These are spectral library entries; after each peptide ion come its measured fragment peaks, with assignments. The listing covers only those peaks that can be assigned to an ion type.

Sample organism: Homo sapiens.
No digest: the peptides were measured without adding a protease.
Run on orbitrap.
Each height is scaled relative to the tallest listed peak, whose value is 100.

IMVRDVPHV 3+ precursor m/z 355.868
86.10	100	Imm-L/I
104.05	4	Imm-M
110.07	34	Imm-H
118.09	3	y1
217.14	11	a2
255.15	12	y2
361.70	4	y6(2+)
371.20	4	internal-VRD
468.26	2	internal-RDVP
470.27	13	internal-VRDV
502.25	16	internal-MVRD
704.38	3	y6-18
714.39	2	b6
722.40	2	y6
821.46	17	y7
952.51	37	y8
Estimated confidence: almost certain, 99%

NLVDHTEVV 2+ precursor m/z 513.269
72.08	42	Imm-V
74.06	12	Imm-T
84.05	18	Imm-E-18
86.10	95	Imm-L/I
87.06	9	a1
88.04	11	Imm-D
110.07	15	Imm-H
118.09	47	y1
200.14	100	a2
217.16	12	y2
228.14	21	b2
327.20	8	b3
352.16	9	internal-VDH
453.21	10	internal-VDHT
483.19	14	internal-DHTE
579.29	11	b5
663.31	9	b6-17
680.33	7	b6
681.32	25	y6-18
791.37	13	b7-18
798.40	8	y7
809.38	23	b7
Estimated confidence: almost certain, 99%

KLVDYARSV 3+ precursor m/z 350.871
84.08	26	Imm-K-17
86.10	100	Imm-L/I
118.09	4	y1
136.08	63	Imm-Y
205.12	3	y2
224.18	3	b2-18
225.16	3	b2-17
242.19	5	b2
341.26	8	b3
361.22	25	y3
432.26	41	y4
456.28	16	b4
595.32	6	y5
Estimated confidence: almost certain, 99%

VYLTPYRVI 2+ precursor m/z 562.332
86.10	55	Imm-L/I
132.10	3	y1
136.08	91	Imm-Y
187.14	8	internal-LT-28
215.14	13	internal-LT
235.14	94	a2
249.16	16	internal-YL-28
263.14	60	b2
277.16	8	internal-YL
324.20	21	y5(2+)
365.72	4	y6-18(2+)
374.72	3	y6(2+)
376.22	9	b3
378.20	4	internal-YLT
387.27	4	y3
417.23	4	internal-PYR
422.26	4	y7-18(2+)
503.79	5	y8-18(2+)
550.34	5	y4
630.37	4	y5-17
647.39	100	y5
730.43	4	y6-18
748.44	60	y6
843.51	10	y7-18
861.53	83	y7
1024.58	8	y8
Estimated confidence: almost certain, 99%

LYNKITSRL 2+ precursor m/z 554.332
84.08	47	Imm-K-17
86.10	88	Imm-L/I
87.06	7	Imm-N
136.08	100	Imm-Y
243.15	22	internal-NK
249.16	80	a2
277.16	26	b2
278.12	12	internal-YN
350.72	8	y6-17(2+)
356.23	7	internal-NKI
359.24	14	y6(2+)
375.24	9	y3
407.74	18	y7-17(2+)
416.26	34	y7(2+)
476.28	84	y4
497.79	52	y8(2+)
545.82	16	p-17(2+)
589.37	93	y5
717.46	41	y6
814.49	12	y7-17
831.51	99	y7
994.57	10	y8
Estimated confidence: almost certain, 99%